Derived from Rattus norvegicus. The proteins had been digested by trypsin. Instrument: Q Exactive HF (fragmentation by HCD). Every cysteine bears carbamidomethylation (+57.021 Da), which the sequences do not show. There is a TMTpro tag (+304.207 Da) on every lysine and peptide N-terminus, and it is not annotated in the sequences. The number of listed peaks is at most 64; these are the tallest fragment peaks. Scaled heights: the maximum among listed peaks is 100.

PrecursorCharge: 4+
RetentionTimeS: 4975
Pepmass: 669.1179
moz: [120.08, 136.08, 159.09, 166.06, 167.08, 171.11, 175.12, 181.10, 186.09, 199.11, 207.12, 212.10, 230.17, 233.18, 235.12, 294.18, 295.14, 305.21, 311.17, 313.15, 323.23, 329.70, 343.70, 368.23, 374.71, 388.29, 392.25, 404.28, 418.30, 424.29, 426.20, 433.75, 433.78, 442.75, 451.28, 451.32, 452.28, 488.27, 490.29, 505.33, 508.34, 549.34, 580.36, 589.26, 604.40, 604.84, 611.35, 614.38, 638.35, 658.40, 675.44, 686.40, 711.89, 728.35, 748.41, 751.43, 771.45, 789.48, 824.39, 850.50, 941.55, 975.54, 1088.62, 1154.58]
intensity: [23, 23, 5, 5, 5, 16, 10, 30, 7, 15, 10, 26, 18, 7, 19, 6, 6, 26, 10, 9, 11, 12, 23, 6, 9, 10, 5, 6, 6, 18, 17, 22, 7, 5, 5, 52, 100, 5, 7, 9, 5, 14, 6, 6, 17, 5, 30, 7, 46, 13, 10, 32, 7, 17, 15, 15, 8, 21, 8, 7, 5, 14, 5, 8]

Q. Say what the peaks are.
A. y1 = 451.32 | y2 = 611.35 | y3 = 748.41 | y3(2+) = 374.71 | y6 = 975.54 | y6(2+) = 488.27 | y7 = 1088.62 | b1 = 452.28 | b2 = 549.34 | b3 = 686.40 | b3(2+) = 343.70 | b5(2+) = 442.75 | b8(2+) = 604.84 | b10(2+) = 711.89 | b5-H2O(2+) = 433.75 | b6-H2O(2+) = 490.29 | a1 = 424.29 | a3 = 658.40 | internal-IG = 171.11 | internal-PT-H2O = 181.10 | internal-PT = 199.11 | internal-PH-CO = 207.12 | internal-PN = 212.10 | internal-PH = 235.12 | internal-PNV = 311.17 | internal-PNVD = 426.20 | internal-PNVDY = 589.26 | immonium F = 120.08 | immonium Y = 136.08 | intact tag = 305.21

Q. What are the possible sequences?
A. FPHPTLPNVDYIGGLHCK
Match confidence: very high
Other possibilities: none

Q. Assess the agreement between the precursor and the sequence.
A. m/z (calc) = 669.1171; error = +1.2 ppm.

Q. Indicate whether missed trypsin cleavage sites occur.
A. The peptide contains none.

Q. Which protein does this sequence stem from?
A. UDP-glucuronosyltransferase 2B2 (Ugt2b, P08541), residues 267 to 284 (other genes whose proteins hold it: 2).

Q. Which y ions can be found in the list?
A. y1, y2, y3, y6 and y7.